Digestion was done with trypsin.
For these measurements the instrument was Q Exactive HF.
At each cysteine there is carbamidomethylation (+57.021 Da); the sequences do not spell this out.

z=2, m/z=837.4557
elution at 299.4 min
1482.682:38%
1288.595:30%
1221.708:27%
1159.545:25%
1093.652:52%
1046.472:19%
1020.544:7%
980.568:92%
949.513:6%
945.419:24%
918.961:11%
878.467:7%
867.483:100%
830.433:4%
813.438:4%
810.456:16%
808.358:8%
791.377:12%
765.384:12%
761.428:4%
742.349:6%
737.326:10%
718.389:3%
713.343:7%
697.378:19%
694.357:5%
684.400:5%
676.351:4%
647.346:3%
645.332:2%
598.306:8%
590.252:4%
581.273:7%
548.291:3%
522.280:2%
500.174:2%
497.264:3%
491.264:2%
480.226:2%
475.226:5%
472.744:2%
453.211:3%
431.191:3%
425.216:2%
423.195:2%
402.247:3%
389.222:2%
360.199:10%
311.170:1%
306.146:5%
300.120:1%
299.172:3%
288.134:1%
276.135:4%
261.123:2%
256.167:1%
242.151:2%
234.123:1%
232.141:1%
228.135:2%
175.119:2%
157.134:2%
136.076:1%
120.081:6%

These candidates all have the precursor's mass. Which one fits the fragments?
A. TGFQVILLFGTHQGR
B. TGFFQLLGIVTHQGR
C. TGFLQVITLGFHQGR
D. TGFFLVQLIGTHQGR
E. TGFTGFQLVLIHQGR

Option B: TGFFQLLGIVTHQGR. Number of matched b and y ions: 6 for A, 15 for B, 5 for C, 8 for D and 5 for E.

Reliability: probable, 90%
Peak assignments:
* 867.483 = y8
* 980.568 = y9
* 1093.652 = y10
* 1221.708 = y11
* 697.378 = y6
* 810.456 = y7
* 360.199 = y3
* 598.306 = y5
* 581.273 = b5
* 120.081 = imm(F)
* 306.146 = b3
* 694.357 = b6
* 676.351 = b6-H2O
* 276.135 = internal FQ
* 453.211 = b4
* 497.264 = y4
* 480.226 = y4-NH3
* 389.222 = internal FQL
* 175.119 = y1
* 242.151 = internal QL
* 425.216 = a4
* 232.141 = y2
* 288.134 = b3-H2O